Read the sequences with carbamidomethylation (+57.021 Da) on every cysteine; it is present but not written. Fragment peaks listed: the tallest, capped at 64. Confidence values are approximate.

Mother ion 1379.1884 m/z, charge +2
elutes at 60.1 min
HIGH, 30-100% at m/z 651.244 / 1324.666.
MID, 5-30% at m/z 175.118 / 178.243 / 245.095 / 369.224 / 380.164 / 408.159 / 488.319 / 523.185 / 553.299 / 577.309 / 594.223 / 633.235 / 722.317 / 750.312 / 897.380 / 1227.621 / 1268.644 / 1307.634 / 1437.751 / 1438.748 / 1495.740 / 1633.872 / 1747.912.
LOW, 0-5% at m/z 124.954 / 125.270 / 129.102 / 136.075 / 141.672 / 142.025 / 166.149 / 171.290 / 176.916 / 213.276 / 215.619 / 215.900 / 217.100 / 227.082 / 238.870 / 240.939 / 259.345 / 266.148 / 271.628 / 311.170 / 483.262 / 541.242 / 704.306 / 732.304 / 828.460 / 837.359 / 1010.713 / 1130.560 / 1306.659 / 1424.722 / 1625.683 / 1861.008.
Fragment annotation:
Y immonium	136.075
y(1)	175.118
a(2)	217.100
b(2)-H2O	227.082
b(2)	245.095
int. PPA	266.148
int. NPV	311.170
a(3)	380.164
b(3)	408.159
y(4)	488.319
b(4)	523.185
b(5)	594.223
b(6)-H2O	633.235
b(6)	651.244
a(7)	722.317
b(7)-H2O	732.304
b(7)	750.312
y(7)	828.460
b(8)	897.380
y(10)	1130.560
y(11)	1227.621
y(12)-H2O	1306.659
y(12)-NH3	1307.634
y(12)	1324.666
y(13)	1437.751
y(13) 13C	1438.748
y(15)	1633.872
y(16)	1747.912
y(17)	1861.008
Interpretation: (+26)-M(ox)AYDAGVFINPVIPPACAPQDTLVR
Certainty: probable, 90%
Modified residues: an acetaldehyde adduct on the N-terminus and oxidation on M1
Monoisotopic mass: 2756.3666 Da
Bond coverage: 16 of 24
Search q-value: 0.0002
Order not fixed by the main ion series: M1-A2, P11-V12, A16-A18, P19-D21, T22-V24

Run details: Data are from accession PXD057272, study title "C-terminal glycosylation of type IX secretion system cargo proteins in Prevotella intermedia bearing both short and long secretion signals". The sample is from Prevotella intermedia ATCC 25611 = DSM 20706. Enzyme used for proteolysis: trypsin. Data were collected on Orbitrap Fusion Lumos.